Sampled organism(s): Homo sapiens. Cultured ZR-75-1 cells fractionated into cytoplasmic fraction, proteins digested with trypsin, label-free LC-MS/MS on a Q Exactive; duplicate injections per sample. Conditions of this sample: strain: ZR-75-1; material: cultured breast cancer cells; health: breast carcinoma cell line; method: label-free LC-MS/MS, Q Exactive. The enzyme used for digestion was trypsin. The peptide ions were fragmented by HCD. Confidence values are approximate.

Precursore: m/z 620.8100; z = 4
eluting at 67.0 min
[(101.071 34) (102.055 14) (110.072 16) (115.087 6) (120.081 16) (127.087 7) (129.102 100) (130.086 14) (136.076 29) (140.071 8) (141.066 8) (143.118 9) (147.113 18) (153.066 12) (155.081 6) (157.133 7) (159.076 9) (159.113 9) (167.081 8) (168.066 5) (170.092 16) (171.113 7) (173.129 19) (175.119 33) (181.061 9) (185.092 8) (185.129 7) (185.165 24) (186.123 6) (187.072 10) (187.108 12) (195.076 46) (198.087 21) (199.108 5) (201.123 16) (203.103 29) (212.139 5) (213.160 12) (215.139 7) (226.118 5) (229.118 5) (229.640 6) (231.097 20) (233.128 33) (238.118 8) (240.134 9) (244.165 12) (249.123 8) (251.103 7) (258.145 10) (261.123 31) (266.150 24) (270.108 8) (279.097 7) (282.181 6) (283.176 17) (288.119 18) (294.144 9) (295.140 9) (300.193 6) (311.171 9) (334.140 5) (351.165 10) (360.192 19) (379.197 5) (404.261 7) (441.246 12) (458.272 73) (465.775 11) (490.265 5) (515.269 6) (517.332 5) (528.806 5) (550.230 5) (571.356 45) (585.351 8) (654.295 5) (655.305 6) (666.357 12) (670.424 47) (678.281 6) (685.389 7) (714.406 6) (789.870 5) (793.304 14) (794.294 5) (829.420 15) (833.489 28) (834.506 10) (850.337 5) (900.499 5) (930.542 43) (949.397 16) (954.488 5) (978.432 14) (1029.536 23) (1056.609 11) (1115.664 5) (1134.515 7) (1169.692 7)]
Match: [+43.0058]-M[+15.9949]NLGVGAYRDDNGKPYVLPSVR (very likely)
Modifications: carbamylation on the N-terminus and oxidation on M1
Molecular formula: C107H170N32O34S
Monoisotopic mass: 2479.2278 Da
Precursor mass error: -6.8 ppm
Bond coverage: 7 of 21
Protein: Aspartate aminotransferase, mitochondrial (GOT2, P00505)
Measured neutral mass: 2479.211 Da
Order taken from the database: M1-N12, G13-K14, P19-V21
Interpreted peaks:
136.076,Imm-Y
175.119,y1
229.640,y4(2+)
283.176,internal GKP
360.192,internal PYV
441.246,y4-NH3
458.272,y4
465.775,y8(2+)
550.230,internal YRDD
571.356,y5
670.424,y6
833.489,y7
930.542,y8
1115.664,y10